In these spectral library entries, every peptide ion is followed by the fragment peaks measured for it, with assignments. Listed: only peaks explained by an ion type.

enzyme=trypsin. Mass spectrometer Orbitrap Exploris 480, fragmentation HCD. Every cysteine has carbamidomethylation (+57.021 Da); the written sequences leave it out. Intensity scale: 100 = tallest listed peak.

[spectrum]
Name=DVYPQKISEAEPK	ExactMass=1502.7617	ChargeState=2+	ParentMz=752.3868
      m/z    Height       ion
  101.107       2.0     imm K
  102.055       2.1     imm E
  129.102       9.6     y1-18
  130.086       1.9     y1-17
  136.076      67.1     imm Y
  147.113       6.7        y1
  187.108      19.7        a2
  198.124       2.1 internal PQ-28
  215.103      27.3        b2
  226.118      18.2 internal PQ
  226.155       9.7     y2-18
  244.165      84.9        y2
  354.214      10.7 internal PQK
  355.196       4.1     y3-18
  373.209       1.9        y3
  378.165       7.1        b3
  444.244       7.4        y4
  467.300       3.2 internal PQKI
  506.276       1.9  y9-18^2+
  506.770       2.9  y9-17^2+
  515.283       3.2     y9^2+
  554.798       3.0 y10-18^2+
  555.301       3.2 y10-17^2+
  563.809     100.0    y10^2+
  573.285       1.9        y5
  636.333       2.6 y11-18^2+
  636.830       3.9 y11-17^2+
  645.340      51.6    y11^2+
  660.319      12.5        y6
  683.375       3.7 internal PQKISE
  694.874       4.9    y12^2+
  743.376       5.4 prec-18^2+
  743.878       6.7 prec-17^2+
  773.404      16.9        y7
  844.458       5.4        b7
  901.499      16.7        y8
 1029.553       7.8        y9
 1060.528       3.6        b9
 1108.600       1.9    y10-18
 1109.597       2.0 y10-18 M+1
 1126.610      69.9       y10
 1131.575       3.7       b10
 1260.612      19.7       b11
 1289.673       6.1       y11
Reliability: 0.99

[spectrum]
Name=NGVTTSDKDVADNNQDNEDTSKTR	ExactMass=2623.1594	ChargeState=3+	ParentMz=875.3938
      m/z    Height       ion
  144.077      10.9        a2
  172.072      79.2        b2
  175.119       9.2        y1
  243.145      12.4        a3
  254.114      10.8     b3-17
  271.140      84.1        b3
  276.168      17.2        y2
  354.179       9.2     b4-18
  372.186      18.1        b4
  475.731      10.9     y8^2+
  491.297       9.3        y4
  533.249       9.2     y9^2+
  588.761       6.7 y10-17^2+
  592.340      19.0        y5
  597.272       6.8    y10^2+
  654.297       7.8    y11^2+
  707.370      17.9        y6
  711.317      23.5    y12^2+
  768.832       7.8    y13^2+
  769.332       8.7 y13^2+ M+1
  785.354      14.2    y21^3+
  804.355       9.2    y14^2+
  818.391      11.8     y7-18
  836.414      11.6        y7
  869.401      17.4 prec-18^3+
  869.722      73.3 prec-17^3+
  918.418       8.4        b9
  933.426      10.2     y8-17
  950.452      27.1        y8
  975.448      10.5    y17^2+
 1017.484      10.7       b10
 1032.960       7.9    y18^2+
 1048.469       8.1     y9-17
 1065.477      35.0        y9
 1067.975       8.6 y19-17^2+
 1076.483      21.7    y19^2+
 1088.525      12.5       b11
 1118.487      15.9 y20-17^2+
 1127.009      21.8    y20^2+
 1168.520      12.1 y21-18^2+
 1169.011      42.9 y21-17^2+
 1176.535      10.4    y10-17
 1177.526     100.0    y21^2+
 1193.541      11.5       y10
 1203.559      13.1       b12
 1404.596       6.9    y12-17
 1421.634       7.9       y12
Reliability: 0.99

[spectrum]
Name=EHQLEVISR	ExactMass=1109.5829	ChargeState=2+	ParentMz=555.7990
      m/z    Height       ion
  101.071       4.8     imm Q
  102.055       3.4        a1
  110.071      14.3     imm H
  175.119      13.0        y1
  201.123       3.3 internal IS
  229.118       3.7 internal EV
  239.114       7.5        a2
  245.125       3.3     y2-17
  249.098      50.6     b2-18
  262.151      10.6        y2
  266.124       6.2 internal HQ
  267.109      60.7        b2
  375.235      10.8        y3
  377.156      26.7     b3-18
  395.167      21.9        b3
  413.742       4.3  y7-18^2+
  474.307      17.2        y4
  490.241       7.1     b4-18
  491.278      31.9     y8^2+
  546.794      52.7 prec-18^2+
  603.346      35.5        y5
  619.283       8.2     b5-18
  716.430      66.0        y6
  826.479      11.4     y7-18
  827.467      17.0     y7-17
  844.488     100.0        y7
Reliability: 0.99

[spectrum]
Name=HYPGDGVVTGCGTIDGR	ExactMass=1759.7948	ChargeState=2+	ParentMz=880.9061
      m/z    Height       ion
  110.071      21.2     imm H
  136.076       5.6     imm Y
  175.119       4.6        y1
  232.140      18.5        y2
  270.108       2.8 internal PGD
  273.135      66.2        a2
  301.129     100.0        b2
  426.197       4.4 internal PGDGV
  570.229       4.1        b5
  726.321       2.4        b7
  730.844      30.9    y15^2+
  812.374      10.9    y16^2+
  812.878      12.0 y16^2+ M+1
  825.383       2.4        b8
  835.378       5.1        y8
  871.907       5.8 prec-18^2+
  872.403       7.4 prec-18^2+ M+1
  936.421       9.1        y9
 1035.487       8.5       y10
 1191.578      14.9       y12
 1306.594       2.3       y13
 1363.633       4.7       y14
 1442.659       2.4    y15-18
 1443.656       3.3    y15-17
 1460.682      91.2       y15
 1529.671       2.4       b15
 1623.752       2.9       y16
Reliability: 0.99

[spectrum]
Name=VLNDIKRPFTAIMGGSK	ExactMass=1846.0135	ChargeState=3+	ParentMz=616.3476
      m/z    Height       ion
  104.053       8.2     imm M
  120.081      12.6     imm F
  129.102      32.5     y1-18
  130.086      12.9     y1-17
  147.113      30.0        y1
  185.165      63.2        a2
  213.160      22.0        b2
  348.188       6.8        y4
  479.227       8.3        y5
  545.628      17.1    y15^3+
  583.322      29.1    y16^3+
  646.860      16.8    y12^2+
  703.403      22.2    y13^2+
  760.917      22.8    y14^2+
  808.932       7.2 y15-18^2+
  809.429      19.0 y15-17^2+
  817.938     100.0    y15^2+
  874.473      26.0    y16^2+
 1008.515       6.3       y10
Reliability: 0.99